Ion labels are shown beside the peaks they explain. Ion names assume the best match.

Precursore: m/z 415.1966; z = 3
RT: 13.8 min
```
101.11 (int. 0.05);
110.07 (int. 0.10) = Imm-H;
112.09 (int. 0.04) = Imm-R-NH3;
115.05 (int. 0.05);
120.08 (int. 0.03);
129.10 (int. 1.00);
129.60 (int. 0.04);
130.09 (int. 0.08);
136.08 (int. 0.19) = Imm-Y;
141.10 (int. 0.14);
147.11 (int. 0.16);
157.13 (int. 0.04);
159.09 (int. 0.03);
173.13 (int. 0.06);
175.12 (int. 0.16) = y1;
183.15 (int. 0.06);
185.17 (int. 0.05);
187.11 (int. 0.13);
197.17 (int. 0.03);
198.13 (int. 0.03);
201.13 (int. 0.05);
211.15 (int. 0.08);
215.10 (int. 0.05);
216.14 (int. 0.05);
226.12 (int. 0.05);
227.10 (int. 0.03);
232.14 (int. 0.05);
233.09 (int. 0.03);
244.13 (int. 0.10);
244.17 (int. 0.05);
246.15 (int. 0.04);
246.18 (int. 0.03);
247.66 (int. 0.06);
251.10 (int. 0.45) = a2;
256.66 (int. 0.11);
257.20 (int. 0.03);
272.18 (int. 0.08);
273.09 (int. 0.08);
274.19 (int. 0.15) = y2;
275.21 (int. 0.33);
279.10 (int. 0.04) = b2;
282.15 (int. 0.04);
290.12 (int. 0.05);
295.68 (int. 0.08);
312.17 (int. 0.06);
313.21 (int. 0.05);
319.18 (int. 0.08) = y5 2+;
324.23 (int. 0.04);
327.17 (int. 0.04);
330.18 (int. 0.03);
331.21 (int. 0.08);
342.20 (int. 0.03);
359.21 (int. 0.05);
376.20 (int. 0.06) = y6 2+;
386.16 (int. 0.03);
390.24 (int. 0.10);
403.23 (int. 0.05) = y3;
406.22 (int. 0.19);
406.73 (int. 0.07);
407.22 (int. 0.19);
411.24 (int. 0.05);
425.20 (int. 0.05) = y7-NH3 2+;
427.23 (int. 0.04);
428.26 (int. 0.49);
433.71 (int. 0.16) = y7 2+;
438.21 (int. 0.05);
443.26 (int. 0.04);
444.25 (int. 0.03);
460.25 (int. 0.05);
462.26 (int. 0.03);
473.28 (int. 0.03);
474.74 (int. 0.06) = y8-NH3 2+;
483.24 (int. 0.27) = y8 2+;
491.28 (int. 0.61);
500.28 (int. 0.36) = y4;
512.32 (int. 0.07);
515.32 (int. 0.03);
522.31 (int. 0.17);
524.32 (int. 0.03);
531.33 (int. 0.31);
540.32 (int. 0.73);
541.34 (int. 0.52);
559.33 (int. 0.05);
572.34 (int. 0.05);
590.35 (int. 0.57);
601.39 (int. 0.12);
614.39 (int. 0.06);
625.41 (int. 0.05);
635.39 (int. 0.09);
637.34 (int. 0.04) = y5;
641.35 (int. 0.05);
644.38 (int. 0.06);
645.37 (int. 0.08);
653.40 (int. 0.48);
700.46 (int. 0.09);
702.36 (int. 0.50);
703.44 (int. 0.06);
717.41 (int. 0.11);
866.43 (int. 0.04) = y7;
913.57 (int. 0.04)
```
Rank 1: DYVDNHPEVR (99%)
Mods: none
Elemental formula: C53H78N16O19
Calculated monoisotopic mass: 1242.5629 Da
Matched intensity: 18%
Backbone bonds with an ion: 8 of 9
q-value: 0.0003
Source protein: DNA polymerase III subunit gamma/tau (dnaX, A0A4P6HKX7)
Position in protein: 631-640
Neutral mass: 1242.568 Da
Order not fixed by the main ion series: D1-Y2

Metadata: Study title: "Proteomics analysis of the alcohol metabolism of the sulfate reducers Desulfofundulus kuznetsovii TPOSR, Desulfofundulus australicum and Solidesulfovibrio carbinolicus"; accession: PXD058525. Protease for the digest: trypsin. Fragment spectra were generated by HCD and measured on Orbitrap Exploris 480.